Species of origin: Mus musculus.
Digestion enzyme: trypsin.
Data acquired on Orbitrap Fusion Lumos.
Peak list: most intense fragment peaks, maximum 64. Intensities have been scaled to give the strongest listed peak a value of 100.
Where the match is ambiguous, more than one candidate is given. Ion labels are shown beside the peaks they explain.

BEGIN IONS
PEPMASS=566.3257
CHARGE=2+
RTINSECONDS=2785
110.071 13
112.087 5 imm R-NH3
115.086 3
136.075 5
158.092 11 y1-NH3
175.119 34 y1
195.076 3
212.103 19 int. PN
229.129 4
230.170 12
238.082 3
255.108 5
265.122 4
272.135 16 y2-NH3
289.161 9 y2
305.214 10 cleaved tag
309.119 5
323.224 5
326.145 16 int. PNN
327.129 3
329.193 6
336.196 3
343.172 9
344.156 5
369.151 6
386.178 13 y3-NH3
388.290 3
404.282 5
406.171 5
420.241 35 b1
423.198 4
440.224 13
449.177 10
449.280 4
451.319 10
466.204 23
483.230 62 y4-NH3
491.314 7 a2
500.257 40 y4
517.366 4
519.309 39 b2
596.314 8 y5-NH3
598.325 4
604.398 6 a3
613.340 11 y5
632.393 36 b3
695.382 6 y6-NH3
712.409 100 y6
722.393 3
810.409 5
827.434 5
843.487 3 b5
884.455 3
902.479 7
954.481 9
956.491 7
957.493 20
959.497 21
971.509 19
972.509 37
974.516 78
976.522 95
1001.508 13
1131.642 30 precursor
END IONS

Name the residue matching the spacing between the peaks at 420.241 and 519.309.
Subtraction gives 99.068, which matches the residue mass of valine (V) (99.068).

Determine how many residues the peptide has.
The peptide has 7 residues.

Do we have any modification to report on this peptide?
Reportable modification: yes; a TMTpro tag on the N-terminus.

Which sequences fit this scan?
[TMTpro]-DVLPNNR
Estimated confidence: 0.99

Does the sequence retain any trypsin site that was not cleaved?
None were missed.

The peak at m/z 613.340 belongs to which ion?
It is y5 at m/z 613.340: the last 5 residues (LPNNR), charge 1+.

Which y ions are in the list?
y1, y2, y4, y5 and y6.

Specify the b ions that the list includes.
b1, b2, b3 and b5.